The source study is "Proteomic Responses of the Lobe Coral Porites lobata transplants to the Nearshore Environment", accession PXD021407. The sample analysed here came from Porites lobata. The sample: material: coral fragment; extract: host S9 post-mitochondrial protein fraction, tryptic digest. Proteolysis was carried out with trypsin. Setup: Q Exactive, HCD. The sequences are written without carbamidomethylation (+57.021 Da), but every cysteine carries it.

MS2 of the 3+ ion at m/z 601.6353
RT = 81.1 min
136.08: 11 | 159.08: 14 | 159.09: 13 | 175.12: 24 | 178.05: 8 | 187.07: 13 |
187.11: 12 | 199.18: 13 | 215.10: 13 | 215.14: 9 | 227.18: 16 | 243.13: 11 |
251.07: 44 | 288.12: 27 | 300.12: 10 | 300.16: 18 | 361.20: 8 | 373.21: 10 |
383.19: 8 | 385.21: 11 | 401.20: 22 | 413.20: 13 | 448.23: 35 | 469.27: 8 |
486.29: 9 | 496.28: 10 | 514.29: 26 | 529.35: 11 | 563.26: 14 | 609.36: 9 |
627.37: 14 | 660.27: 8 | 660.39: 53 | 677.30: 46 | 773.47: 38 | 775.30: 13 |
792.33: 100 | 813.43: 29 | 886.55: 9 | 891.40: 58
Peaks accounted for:
y1 +R: 175.12
y2 +W: 361.20
y3 +S: 448.23
y4 +D: 563.26
y5 +N: 677.30
y6 +D: 792.33
y7 +V: 891.40
b2 +TG: 159.08
b3 +E: 288.12
b4 +L: 401.20
b5 +L: 514.29
b6 +L: 627.37
b8 +AD: 813.43
y5-17: 660.27
y6-17: 775.30
b4-18: 383.19
b5-18: 496.28
b6-18: 609.36
a4: 373.21
a5: 486.29
GE internal: 187.07
DV-28 internal: 187.11
LL-28 internal: 199.18
DV internal: 215.10
EL-28 internal: 215.14
LL internal: 227.18
EL internal: 243.13
GEL internal: 300.16
ADVV internal: 385.21
immonium W: 159.09
Candidate peptides: {"TGELLLADVVDNDSWR": 0.99}
Elemental formula: C78H123N21O28 | Intensity explained: 75% | Bonds covered: 13 of 15 | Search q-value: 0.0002 | From protein: PurE domain-containing protein (PLOB_00032840, A0ABN8P379) | Position in protein: 198-213 | Species: Porites lobata | Neutral mass: 1801.884 Da | Residues the ladder does not order: T1-G2, A7-D8
Likely interfering peptide: ESTLIMQLLR, 2+, precursor 602.34. Ions: y4 529.35, y5 660.39, y6 773.47, y7 886.55